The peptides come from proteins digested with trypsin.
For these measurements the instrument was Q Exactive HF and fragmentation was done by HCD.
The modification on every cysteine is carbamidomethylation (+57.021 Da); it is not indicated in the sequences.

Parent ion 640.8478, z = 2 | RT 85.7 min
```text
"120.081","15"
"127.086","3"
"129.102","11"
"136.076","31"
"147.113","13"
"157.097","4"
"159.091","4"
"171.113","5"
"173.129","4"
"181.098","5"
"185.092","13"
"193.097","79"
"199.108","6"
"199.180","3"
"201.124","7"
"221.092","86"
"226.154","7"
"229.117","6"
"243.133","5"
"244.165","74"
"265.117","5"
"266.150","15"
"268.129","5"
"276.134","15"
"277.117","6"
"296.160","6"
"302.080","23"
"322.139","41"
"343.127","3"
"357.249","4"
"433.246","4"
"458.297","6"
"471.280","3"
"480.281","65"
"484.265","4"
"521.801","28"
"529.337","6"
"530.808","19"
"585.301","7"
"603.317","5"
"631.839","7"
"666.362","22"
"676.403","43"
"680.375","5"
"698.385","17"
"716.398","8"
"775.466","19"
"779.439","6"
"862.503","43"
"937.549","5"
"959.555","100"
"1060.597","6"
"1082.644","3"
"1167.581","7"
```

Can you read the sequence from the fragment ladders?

A neutral mass of 1279.681 Da follows from the precursor at m/z 640.8478 with charge 2+.

Starting from water plus a proton (19.018), the y series reads from the C-terminus:
y1 147.113: +128.095 = K
y2 244.165: +97.052 = P
y3 357.249: +113.084 = L/I
y4 458.297: +101.048 = T
y5 529.337: +71.040 = A
y6 676.403: +147.066 = F
y7 775.466: +99.063 = V
y8 862.503: +87.037 = S
y9 959.555: +97.052 = P
y10 1060.597: +101.042 = T
Final y -> MH+: 220.09 = a gap that fits G + Y (order open)

b ions read from the N-terminal end; the starting point is a proton (1.007):
b2 221.092: +220.085 = a gap that fits G + Y (order open)
b3 322.139: +101.047 = T

Putting the steps together: [220.085]TPSVFATLPK. This is not a full sequence. Read L as L or I.

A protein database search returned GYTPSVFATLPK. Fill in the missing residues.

GY weighs 220.085, for the gap of 220.085.
Its calculated mass is 1279.681 Da, and the precursor gives 1279.681.

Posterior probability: 0.99
Ion assignments:
* 147.113 = y1
* 244.165 = y2
* 357.249 = y3
* 458.297 = y4
* 529.337 = y5
* 676.403 = y6
* 775.466 = y7
* 862.503 = y8
* 959.555 = y9
* 480.281 = y9^2
* 1060.597 = y10
* 530.808 = y10^2
* 221.092 = b2
* 322.139 = b3
* 129.102 = y1-H2O
* 226.154 = y2-H2O
* 471.280 = y9-H2O^2
* 521.801 = y10-H2O^2
* 193.097 = a2
* 631.839 = prec-H2O^2
* 157.097 = int. PS-CO
* 171.113 = int. TP-CO
* 181.098 = int. TP-H2O
* 185.092 = int. PS
* 199.108 = int. TP
* 265.117 = int. YT
* 433.246 = int. FATL
* 603.317 = int. PSVFAT
* 120.081 = F immonium
* 136.076 = Y immonium